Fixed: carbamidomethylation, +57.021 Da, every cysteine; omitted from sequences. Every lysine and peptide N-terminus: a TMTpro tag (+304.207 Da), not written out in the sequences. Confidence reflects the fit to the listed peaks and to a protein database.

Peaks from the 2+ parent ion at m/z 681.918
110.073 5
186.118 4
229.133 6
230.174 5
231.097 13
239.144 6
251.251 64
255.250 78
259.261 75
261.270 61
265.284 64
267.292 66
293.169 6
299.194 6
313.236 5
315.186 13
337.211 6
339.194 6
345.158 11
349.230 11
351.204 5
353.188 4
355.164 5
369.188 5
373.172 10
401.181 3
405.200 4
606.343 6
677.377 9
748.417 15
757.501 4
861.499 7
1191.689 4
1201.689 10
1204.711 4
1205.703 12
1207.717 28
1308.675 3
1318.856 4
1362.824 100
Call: ATEAAITILR (0.60) / something unlisted (0.40)
Precursor neutral mass: 1361.821 Da
Peaks accounted for: b3 606.343; b4 677.377; b5 748.417; y7 757.501; b6 861.499; precursor 1362.824

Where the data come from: Sample origin: Cricetulus griseus. Experimental condition: run type: fraction series; strain: CHO-K1 GS; material: cells; extract: tryptic peptides, high pH reversed-phase fraction; fraction: fraction 3. The digesting enzyme was trypsin. The mass spectrometer used for acquisition was timsTOF Pro.